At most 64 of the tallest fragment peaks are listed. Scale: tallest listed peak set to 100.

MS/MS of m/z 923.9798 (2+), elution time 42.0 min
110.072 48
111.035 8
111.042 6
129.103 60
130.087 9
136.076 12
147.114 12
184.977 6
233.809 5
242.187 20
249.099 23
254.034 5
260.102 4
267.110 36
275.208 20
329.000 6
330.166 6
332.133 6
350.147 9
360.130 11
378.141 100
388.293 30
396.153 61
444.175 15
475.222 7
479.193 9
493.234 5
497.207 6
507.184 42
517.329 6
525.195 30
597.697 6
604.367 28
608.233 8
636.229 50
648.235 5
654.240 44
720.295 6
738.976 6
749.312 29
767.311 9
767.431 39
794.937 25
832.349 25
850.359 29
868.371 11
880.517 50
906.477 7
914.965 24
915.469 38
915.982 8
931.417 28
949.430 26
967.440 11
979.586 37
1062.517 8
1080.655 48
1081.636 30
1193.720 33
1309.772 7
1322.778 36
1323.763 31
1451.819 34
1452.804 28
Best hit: Q[Deamidated]EHEELTVLYSELKK
Confidence: very strong, 99%
Mods: deamidation on Q1
Formula: C82H131N19O29
Monoisotopic mass: 1845.9360 Da
Share of listed intensity explained: 73%
Protein: Fc receptor-like protein 3 (FCRL3, Q96P31)
Organism: Homo sapiens
Residues whose order the peaks leave open: Q1-E2, L6-T7
Ion assignments: [(110.072, "imm H"), (129.103, "y1-H2O"), (130.087, "y1-NH3"), (136.076, "imm Y"), (147.114, "y1"), (242.187, "internal LK"), (249.099, "internal EH-H2O"), (267.110, "internal EH"), (275.208, "y2"), (330.166, "internal SEL"), (378.141, "b3-H2O"), (388.293, "y3"), (396.153, "b3"), (475.222, "b8-H2O++"), (493.234, "internal LYSE"), (507.184, "b4-H2O"), (517.329, "y4"), (525.195, "b4"), (604.367, "y5"), (636.229, "b5-H2O"), (654.240, "b5"), (749.312, "b6-H2O"), (767.431, "y6"), (794.937, "y13++"), (850.359, "b7-H2O"), (868.371, "b7"), (880.517, "y7"), (914.965, "precursor-H2O++"), (915.469, "precursor-NH3++"), (949.430, "b8-H2O"), (967.440, "b8"), (979.586, "y8"), (1062.517, "b9-H2O"), (1193.720, "y10"), (1451.819, "y12")]

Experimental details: organism=Homo sapiens. Fragmentation method: HCD.